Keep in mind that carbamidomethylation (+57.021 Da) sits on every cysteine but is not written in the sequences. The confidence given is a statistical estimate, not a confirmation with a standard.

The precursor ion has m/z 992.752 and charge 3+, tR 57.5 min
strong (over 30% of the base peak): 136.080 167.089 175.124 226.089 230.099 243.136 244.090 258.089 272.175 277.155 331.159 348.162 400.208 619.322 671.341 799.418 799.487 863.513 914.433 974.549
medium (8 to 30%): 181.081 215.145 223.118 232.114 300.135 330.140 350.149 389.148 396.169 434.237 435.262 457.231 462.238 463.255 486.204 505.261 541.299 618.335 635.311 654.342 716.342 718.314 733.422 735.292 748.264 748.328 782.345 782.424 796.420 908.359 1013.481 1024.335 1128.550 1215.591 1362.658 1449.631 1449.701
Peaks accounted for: y1 = 175.124, y2 = 272.175, y6 = 671.341, y7 = 799.418, y7++ = 400.208, y8 = 914.433, y10 = 1128.550, y11 = 1215.591, y12 = 1362.658, y13 = 1449.701, b2 = 244.090, y6-NH3 = 654.342, y7-NH3 = 782.424, y13-H2O++ = 716.342, b2-H2O = 226.089, b3-H2O = 389.148, b4-H2O = 486.204
Rank 1: ENYPCVEGGYCTPSFSDVDKPSSQPR [90%]
PTMs: only the fixed ones
Formula: C126H186N34O46S2
Share of listed intensity explained: 34%
Bond coverage: 10 of 25
Measured neutral mass: 2975.234 Da

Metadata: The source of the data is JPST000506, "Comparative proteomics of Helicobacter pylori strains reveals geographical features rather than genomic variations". Sample conditions: organism: Helicobacter pylori. Proteins were proteolysed with trypsin.